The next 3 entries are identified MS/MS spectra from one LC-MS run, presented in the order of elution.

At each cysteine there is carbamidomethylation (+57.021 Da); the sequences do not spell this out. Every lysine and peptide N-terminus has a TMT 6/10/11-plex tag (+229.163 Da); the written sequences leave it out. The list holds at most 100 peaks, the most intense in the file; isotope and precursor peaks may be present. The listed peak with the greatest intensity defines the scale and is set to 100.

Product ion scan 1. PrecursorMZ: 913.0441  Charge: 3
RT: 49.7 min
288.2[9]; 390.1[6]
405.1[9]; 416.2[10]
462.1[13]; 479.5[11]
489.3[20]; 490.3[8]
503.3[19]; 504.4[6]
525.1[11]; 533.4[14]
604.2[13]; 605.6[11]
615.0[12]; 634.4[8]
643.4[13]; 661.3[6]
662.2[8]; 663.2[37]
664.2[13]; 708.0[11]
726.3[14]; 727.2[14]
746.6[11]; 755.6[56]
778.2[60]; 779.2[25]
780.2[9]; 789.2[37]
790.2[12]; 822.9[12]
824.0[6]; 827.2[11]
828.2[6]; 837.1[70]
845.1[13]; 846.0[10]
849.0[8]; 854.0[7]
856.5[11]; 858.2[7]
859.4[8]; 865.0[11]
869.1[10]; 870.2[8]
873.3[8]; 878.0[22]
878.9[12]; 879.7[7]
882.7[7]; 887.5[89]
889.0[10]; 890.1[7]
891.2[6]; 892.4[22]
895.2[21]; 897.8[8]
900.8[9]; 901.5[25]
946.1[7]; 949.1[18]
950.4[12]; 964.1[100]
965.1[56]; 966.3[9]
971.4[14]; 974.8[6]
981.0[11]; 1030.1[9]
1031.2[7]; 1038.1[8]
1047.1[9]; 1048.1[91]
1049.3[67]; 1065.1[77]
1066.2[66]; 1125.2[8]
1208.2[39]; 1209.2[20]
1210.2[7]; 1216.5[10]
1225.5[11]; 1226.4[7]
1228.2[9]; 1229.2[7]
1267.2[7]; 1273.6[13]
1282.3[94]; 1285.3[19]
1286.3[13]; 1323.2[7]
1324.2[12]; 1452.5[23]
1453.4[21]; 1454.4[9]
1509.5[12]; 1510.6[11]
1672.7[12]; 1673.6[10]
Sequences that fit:
- CVN(deam)GQCVCDEGYTGEDCSQLR, probability 0.98
Peak assignments: 288.2 is y2; 416.2 is y3; 503.3 is y4; 663.2 is y5; 778.2 is y6; 964.1 is y8; 1065.1 is y9; 1228.2 is y10; 615.0 is y10^2; 1285.3 is y11; 643.4 is y11^2; 708.0 is y12^2; 845.1 is y14^2; 895.2 is y15^2; 974.8 is y16^2; 1125.2 is y19^2; 390.1 is b1; 489.3 is b2; 604.2 is b3; 661.3 is b4; 789.2 is b5; 949.1 is b6; 1048.1 is b7; 1208.2 is b8; 1323.2 is b9; 1452.5 is b10; 1509.5 is b11; 755.6 is b11^2; 1672.7 is b12; 837.1 is b12^2; 887.5 is b13^2; 1225.5 is b19^2; 1282.3 is b20^2; 971.4 is b15-H2O^2; 1216.5 is b19-H2O^2; 490.3 is b2 isotope; 504.4 is y4 isotope; 664.2 is y5 isotope; 779.2 is y6 isotope; 790.2 is b5 isotope; 965.1 is y8 isotope; 1066.2 is y9 isotope; 1209.2 is b8 isotope; 1229.2 is y10 isotope; 1286.3 is y11 isotope; 1453.4 is b10 isotope; 1510.6 is b11 isotope; 1673.6 is b12 isotope

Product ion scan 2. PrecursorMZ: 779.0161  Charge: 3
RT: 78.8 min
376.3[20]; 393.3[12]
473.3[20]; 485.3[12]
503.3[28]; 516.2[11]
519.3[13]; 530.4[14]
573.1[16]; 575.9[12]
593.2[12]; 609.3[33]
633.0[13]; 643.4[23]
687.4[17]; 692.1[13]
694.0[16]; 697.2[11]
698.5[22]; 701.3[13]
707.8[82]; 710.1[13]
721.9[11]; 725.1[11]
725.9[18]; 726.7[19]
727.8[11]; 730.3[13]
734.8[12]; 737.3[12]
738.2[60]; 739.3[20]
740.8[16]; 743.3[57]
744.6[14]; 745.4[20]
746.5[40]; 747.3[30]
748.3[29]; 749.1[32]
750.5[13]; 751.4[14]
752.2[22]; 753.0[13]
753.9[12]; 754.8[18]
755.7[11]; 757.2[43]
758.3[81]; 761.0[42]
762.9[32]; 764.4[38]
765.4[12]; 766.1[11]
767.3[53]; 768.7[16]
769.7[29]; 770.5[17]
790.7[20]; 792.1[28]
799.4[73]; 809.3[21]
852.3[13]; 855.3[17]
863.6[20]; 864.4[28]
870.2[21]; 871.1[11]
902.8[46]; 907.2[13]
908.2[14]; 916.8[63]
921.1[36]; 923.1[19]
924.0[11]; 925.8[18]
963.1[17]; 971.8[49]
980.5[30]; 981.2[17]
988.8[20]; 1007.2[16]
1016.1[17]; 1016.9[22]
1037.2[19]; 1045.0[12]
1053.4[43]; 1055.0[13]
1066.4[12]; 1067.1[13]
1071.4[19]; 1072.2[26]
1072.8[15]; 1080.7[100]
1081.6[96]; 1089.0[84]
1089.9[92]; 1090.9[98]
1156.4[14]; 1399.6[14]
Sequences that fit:
- YSEEANNLIEECEQAER plus a sodium ion in place of a proton (+21.982 Da), site not determined, probability 0.90
Peak assignments: 503.3 is y4; 792.1 is y6; 921.1 is y7; 593.2 is y9^2; 799.4 is y13^2; 971.8 is y16^2; 393.3 is b1; 609.3 is b3; 738.2 is b4; 809.3 is b5; 575.9 is b8^2; 707.8 is b10^2; 852.3 is b12^2; 916.8 is b13^2; 1080.7 is b16^2; 1072.2 is y8 or b16-H2O^2; 739.3 is b4 isotope

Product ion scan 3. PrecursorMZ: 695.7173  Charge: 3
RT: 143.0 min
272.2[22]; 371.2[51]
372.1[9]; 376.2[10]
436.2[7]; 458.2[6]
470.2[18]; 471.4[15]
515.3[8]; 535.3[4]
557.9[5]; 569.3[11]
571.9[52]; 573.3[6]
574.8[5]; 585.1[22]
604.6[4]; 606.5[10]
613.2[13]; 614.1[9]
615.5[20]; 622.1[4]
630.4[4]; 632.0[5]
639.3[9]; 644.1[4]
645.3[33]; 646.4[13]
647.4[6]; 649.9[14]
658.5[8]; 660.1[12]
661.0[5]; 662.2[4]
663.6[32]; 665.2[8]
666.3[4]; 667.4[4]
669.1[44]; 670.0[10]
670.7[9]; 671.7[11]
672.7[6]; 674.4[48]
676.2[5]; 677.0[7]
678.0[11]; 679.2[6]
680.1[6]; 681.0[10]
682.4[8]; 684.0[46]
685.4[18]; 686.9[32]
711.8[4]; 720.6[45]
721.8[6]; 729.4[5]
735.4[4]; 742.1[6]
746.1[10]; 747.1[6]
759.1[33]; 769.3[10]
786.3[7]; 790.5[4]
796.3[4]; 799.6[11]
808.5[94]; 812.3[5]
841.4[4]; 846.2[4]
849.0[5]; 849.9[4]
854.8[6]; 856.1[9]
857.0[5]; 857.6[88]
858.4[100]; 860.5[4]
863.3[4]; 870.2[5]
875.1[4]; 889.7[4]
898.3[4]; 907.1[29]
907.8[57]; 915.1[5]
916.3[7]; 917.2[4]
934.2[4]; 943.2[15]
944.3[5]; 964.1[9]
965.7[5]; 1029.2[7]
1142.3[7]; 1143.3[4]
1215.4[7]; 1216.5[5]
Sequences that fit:
- TVN(deam)ELQNLSSAEVVVPR, probability 0.85
Peak assignments: 272.2 is y2; 371.2 is y3; 470.2 is y4; 569.3 is y5; 674.4 is b4; 515.3 is b7^2; 571.9 is b8^2; 615.5 is b9^2; 759.1 is b12^2; 808.5 is b13^2; 858.4 is b14^2; 907.8 is b15^2; 606.5 is b9-H2O^2; 685.4 is b11-H2O^2; 799.6 is b13-H2O^2; 649.9 is y12^2 or b10-H2O^2; 769.3 is y7 or b5-H2O; 372.1 is y3 isotope

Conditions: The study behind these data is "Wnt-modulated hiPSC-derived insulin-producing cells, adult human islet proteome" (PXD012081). This one is from Homo sapiens. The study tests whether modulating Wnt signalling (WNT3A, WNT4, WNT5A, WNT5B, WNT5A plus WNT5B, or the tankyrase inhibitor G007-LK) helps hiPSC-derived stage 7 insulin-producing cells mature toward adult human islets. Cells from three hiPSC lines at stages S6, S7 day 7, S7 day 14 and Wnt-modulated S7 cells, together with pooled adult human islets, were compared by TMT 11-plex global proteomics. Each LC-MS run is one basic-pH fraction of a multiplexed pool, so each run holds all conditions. The sample: run type: fraction series; material: hiPSC-derived pancreatic endocrine cells and adult pancreatic islets (mixed in TMT pool); extract: basic pH reversed-phase peptide fraction. The protein sample was treated with trypsin for digestion. Instrument: Orbitrap Fusion (fragmentation by CID). Fragment m/z values are accurate only to about 0.5.